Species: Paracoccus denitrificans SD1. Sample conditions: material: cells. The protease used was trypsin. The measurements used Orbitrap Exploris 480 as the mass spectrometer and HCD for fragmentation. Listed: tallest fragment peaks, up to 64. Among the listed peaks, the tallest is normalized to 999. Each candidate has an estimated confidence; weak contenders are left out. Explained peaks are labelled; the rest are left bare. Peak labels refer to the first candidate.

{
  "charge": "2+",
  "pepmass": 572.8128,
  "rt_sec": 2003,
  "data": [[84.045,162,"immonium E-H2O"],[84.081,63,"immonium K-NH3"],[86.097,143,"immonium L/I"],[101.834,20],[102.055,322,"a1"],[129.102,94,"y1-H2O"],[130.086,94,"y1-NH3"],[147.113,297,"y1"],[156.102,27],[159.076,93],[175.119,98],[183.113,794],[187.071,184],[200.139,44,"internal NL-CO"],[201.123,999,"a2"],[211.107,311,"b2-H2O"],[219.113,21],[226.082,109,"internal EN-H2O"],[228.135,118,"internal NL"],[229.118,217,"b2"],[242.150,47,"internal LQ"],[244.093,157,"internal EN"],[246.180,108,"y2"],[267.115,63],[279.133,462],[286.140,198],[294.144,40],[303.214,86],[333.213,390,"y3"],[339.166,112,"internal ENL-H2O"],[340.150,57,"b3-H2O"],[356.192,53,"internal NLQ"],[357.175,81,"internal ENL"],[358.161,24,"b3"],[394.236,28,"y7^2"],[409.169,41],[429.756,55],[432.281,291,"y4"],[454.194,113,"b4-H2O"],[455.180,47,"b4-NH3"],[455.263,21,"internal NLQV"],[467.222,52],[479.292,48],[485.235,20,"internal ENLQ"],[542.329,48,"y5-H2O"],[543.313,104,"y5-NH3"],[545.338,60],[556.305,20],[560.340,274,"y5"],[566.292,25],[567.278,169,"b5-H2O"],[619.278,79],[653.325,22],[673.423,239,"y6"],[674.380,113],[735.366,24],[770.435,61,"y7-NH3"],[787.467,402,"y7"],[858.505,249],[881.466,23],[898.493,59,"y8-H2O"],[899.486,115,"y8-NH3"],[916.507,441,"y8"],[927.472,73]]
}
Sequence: EVENLQVSVK, 0.99
Formula: C49H85N13O18
Calculated mass: 1143.6136 Da
Precursor mass error: -2.2 ppm
Matched intensity: 68%
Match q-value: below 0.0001
Taxon: Paracoccus denitrificans
Precursor neutral mass: 1143.611 Da
Order not shown by the fragments: E1-V2